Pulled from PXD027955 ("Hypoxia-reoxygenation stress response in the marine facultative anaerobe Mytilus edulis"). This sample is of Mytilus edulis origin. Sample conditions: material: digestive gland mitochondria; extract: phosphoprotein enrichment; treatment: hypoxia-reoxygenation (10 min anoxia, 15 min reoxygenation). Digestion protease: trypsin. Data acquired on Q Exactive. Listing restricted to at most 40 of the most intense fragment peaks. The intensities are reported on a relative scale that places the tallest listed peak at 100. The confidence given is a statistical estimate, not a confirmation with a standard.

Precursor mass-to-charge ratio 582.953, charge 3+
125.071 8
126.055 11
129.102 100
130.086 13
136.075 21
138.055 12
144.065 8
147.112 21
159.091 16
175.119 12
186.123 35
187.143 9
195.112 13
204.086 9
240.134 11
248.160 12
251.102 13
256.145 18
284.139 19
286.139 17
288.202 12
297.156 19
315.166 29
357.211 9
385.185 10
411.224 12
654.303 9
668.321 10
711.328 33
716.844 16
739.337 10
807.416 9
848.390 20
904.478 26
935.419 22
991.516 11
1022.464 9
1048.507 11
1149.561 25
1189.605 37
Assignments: 147.112 -> y1, 248.160 -> y2, 411.224 -> y3, 654.303 -> y6, 711.328 -> y7, 848.390 -> y8, 935.419 -> y9, 1048.507 -> y10, 1149.561 -> y11, 668.321 -> y12 2+, 716.844 -> y13 2+, 186.123 -> b2, 315.166 -> b3, 129.102 -> y1-H2O, 130.086 -> y1-NH3, 297.156 -> b3-H2O, 256.145 -> PW-CO internal, 284.139 -> PW internal, 385.185 -> PWT internal, 136.075 -> Imm-Y, 159.091 -> Imm-W
ID: GKEPWTLSHGGADYTK [firm]
Monoisotopic mass: 1745.8373 Da; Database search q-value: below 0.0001; Measured neutral mass: 1745.837 Da; Residues the ladder does not order: G1-K2, G11-D13